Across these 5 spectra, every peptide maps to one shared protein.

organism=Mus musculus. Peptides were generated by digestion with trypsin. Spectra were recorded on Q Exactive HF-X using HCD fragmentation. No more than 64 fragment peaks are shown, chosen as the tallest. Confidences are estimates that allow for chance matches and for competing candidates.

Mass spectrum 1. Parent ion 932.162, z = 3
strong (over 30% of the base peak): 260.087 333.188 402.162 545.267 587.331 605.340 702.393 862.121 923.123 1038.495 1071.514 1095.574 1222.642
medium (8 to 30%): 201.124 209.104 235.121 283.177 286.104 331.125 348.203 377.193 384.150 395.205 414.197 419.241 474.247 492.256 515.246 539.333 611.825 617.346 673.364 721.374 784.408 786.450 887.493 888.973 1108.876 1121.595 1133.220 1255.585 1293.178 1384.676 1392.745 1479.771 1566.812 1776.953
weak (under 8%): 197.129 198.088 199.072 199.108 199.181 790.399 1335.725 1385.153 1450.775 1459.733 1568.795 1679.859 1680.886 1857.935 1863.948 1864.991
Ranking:
  LPHASVPSAASPLSSGLTSFTLKPDGTR (99%)
Fragment assignments: y(3) (333.188); y(5) (545.267); y(6) (673.364); y(7) (786.450); y(8) (887.493); y(10) (1121.595); y(11) (1222.642); y(11)(2+) (611.825); y(12) (1335.725); y(13) (1392.745); y(14) (1479.771); y(15) (1566.812); y(17) (1776.953); y(17)(2+) (888.973); y(22)(2+) (1095.574); y(26)(3+) (862.121); b(3) (348.203); b(4) (419.241); b(6) (605.340); b(7) (702.393); b(6)-H2O (587.331); b(16)-H2O(2+) (721.374); internal VP (197.129); internal LS (201.124); internal HA (209.104); internal PH (235.121); internal HASV (395.205); internal PSAAS (414.197); internal PHASV (492.256)

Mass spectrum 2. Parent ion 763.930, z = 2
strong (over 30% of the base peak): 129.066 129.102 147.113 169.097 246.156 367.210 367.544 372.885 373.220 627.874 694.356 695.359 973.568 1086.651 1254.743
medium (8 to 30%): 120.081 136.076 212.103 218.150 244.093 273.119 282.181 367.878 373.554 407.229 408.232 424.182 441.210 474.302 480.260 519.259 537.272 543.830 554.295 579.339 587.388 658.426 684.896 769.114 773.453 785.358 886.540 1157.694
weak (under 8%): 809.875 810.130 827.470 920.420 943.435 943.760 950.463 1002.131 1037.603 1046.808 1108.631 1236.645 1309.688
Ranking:
  ASNPALSLDALKQAK (99%)
Fragment assignments: y(1) (147.113); y(2) (218.150); y(4) (474.302); y(5) (587.388); y(6) (658.426); y(7) (773.453); y(8) (886.540); y(9) (973.568); y(10) (1086.651); y(10)(2+) (543.830); y(11) (1157.694); y(12) (1254.743); y(12)(2+) (627.874); y(13)(2+) (684.896); b(3) (273.119); b(5) (441.210); b(6) (554.295); y(1)-H2O (129.102); b(5)-NH3 (424.182); b(6)-NH3 (537.272); internal PA (169.097); internal NP (212.103); internal PAL (282.181)

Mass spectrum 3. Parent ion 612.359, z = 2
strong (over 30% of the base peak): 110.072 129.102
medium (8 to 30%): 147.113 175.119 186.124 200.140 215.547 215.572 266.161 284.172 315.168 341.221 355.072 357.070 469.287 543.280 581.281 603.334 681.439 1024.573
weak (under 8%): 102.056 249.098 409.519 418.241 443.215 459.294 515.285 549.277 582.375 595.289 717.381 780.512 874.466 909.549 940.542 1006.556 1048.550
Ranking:
  AKDEVVLGKHK (99%)
Fragment assignments: y(1) (147.113); y(2) (284.172); y(4) (469.287); y(5) (582.375); y(6) (681.439); y(6)(2+) (341.221); y(7) (780.512); y(8) (909.549); y(9) (1024.573); b(2) (200.140); b(3) (315.168); b(5) (543.280); b(9) (940.542); y(1)-H2O (129.102); y(2)-H2O (266.161); y(9)-H2O (1006.556); a(5) (515.285); internal GK (186.124); internal DEVV (443.215); imm. E (102.056); imm. H (110.072)

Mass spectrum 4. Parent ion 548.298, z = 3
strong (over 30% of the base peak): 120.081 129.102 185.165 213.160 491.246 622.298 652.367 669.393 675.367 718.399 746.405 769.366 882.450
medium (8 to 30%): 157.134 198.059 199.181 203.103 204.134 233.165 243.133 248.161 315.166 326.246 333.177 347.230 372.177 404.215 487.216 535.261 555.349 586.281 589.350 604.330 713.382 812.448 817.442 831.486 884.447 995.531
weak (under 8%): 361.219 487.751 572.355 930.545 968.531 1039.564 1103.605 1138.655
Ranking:
  KLAIENPMAALSAEGK (99%)
Fragment assignments: y(2) (204.134); y(3) (333.177); y(4) (404.215); y(5) (491.246); y(6) (604.330); y(7) (675.367); y(8) (746.405); y(10)(2+) (487.751); b(5) (555.349); b(6) (669.393); b(9) (968.531); b(10) (1039.564); y(1)-H2O (129.102); y(3)-H2O (315.166); b(6)-NH3 (652.367)
Likely co-fragmented peptide: VLIFSQMTR (2+, m/z 547.81): b(2) (213.160); b(3) (326.246); y(5) (622.298); y(6) (769.366); y(7) (882.450); y(8) (995.531)

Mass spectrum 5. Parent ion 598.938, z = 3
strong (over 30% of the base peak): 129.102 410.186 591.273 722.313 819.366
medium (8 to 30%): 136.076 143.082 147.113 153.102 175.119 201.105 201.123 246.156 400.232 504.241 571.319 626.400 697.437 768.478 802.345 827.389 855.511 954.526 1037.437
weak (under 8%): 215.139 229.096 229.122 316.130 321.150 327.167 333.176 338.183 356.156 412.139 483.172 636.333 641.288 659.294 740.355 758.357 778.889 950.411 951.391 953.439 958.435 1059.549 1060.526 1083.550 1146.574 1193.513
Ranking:
  LDGSQTGVSMPMSGNGEK (99%)
Fragment assignments: y(1) (147.113); y(3) (333.176); y(5) (504.241); y(6) (591.273); y(7) (722.313); y(8) (819.366); y(8)(2+) (410.186); y(9) (950.411); y(10) (1037.437); b(7) (659.294); y(1)-H2O (129.102); y(8)-NH3 (802.345); b(7)-H2O (641.288); b(8)-H2O (740.355); b(9)-H2O (827.389); b(10)-H2O (958.435); a(2) (201.123); internal SMP (316.130)

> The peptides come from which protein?
Sal-like protein 4 (Sall4, Q8BX22).

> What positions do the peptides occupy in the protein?
ASNPALSLDALKQAK (280-294), LPHASVPSAASPLSSGLTSFTLKPDGTR (295-322), AKDEVVLGKHK (378-388), KLAIENPMAALSAEGK (942-957), LDGSQTGVSMPMSGNGEK (1026-1043).

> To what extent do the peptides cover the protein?
In residues: 88 of 1067, or 8%.